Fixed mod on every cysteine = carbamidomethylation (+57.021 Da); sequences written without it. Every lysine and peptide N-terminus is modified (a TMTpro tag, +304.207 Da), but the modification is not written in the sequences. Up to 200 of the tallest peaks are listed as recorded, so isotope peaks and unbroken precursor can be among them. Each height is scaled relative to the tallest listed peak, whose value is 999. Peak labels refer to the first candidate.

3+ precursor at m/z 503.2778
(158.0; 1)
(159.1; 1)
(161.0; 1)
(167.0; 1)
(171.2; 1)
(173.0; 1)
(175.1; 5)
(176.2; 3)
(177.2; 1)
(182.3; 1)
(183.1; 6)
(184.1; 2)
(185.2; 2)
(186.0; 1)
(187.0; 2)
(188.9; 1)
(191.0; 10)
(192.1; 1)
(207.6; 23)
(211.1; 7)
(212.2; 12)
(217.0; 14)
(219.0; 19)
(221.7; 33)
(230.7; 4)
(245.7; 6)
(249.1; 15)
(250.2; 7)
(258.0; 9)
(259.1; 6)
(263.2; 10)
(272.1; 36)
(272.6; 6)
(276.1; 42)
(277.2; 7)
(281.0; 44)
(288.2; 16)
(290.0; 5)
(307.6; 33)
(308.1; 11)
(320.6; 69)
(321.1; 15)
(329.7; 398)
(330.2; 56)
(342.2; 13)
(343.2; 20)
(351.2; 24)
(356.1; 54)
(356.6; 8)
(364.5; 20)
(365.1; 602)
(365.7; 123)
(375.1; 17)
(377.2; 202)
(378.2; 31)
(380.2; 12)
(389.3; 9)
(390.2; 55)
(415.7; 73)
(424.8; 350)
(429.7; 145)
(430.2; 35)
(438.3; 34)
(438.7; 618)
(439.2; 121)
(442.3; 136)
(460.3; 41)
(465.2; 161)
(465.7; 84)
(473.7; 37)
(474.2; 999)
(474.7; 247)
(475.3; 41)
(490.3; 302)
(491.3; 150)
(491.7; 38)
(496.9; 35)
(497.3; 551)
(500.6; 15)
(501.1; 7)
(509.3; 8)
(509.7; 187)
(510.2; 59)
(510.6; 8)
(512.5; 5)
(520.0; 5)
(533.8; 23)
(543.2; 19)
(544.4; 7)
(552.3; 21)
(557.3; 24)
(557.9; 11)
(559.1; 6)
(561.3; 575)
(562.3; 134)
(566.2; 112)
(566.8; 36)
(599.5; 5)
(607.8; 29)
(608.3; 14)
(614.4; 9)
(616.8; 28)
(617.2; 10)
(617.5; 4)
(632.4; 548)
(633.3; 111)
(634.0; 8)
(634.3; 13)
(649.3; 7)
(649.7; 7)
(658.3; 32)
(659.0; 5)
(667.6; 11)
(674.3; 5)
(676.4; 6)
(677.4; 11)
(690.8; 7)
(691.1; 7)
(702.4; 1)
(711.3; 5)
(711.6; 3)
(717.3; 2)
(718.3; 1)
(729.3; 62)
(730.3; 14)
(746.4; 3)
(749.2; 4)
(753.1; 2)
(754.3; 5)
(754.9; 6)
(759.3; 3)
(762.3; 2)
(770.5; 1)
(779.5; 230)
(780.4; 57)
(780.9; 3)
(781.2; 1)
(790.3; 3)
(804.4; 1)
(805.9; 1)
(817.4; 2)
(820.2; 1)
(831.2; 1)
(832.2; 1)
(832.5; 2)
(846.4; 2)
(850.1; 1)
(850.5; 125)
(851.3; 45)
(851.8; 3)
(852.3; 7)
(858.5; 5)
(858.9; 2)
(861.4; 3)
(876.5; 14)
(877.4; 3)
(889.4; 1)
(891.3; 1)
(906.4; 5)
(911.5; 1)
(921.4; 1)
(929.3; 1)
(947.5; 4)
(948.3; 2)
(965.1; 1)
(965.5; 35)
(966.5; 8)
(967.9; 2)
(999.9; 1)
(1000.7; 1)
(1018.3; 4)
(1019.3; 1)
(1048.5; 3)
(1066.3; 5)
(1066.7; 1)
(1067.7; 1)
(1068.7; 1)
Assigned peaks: y2 +TR = 276.1, y3 +T = 377.2, y4 +L = 490.3, y5 +A = 561.3, y6 +A = 632.4, y7 +F = 779.5, y7^2 = 390.2, y8 +A = 850.5, y9 +D = 965.5, y10^2 +T = 533.8, b1 +H = 442.3, b1^2 = 221.7, b3^2 +TD = 329.7, b4 +A = 729.3, b4^2 = 365.1, b5^2 +F = 438.7, b6^2 +A = 474.2, b7^2 +A = 509.7, b8^2 +L = 566.2, b9^2 +T = 616.8, b5-H2O^2 = 429.7, b6-H2O^2 = 465.2, b8-H2O^2 = 557.3, b9-H2O^2 = 607.8, parent-H2O^3 = 497.3, y3 iso1 = 378.2, y5 iso1 = 562.3, y6 iso1 = 633.3, b4 iso1 = 730.3, y7 iso1 = 780.4, y8 iso1 = 851.3, y9 iso1 = 966.5
Call: HTDAFAALTTR (very strong)
Modifications: only the fixed ones | Elemental formula: C60[13C]7H107N17[15N]2O20 | Precursor mass error: +0.0 ppm | Share of listed intensity explained: 72% | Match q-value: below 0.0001 | Protein: Isoleucine--tRNA ligase (ileS, A0A291Q6K4) | Location: 129-139 | Protein's organism: Streptomyces formicae | Observed mass: 1506.812 Da | Stretches of unproven order: T10-R11

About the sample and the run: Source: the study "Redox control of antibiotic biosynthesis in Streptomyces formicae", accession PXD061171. The analysed material came from Streptomyces formicae. The sample: material: whole-cell biomass; medium: SFM agar; time: 5 days growth. Digestion protease: trypsin. Note that the data were acquired on Orbitrap Eclipse with CID fragmentation. Expect fragment mass errors of up to 0.5 m/z.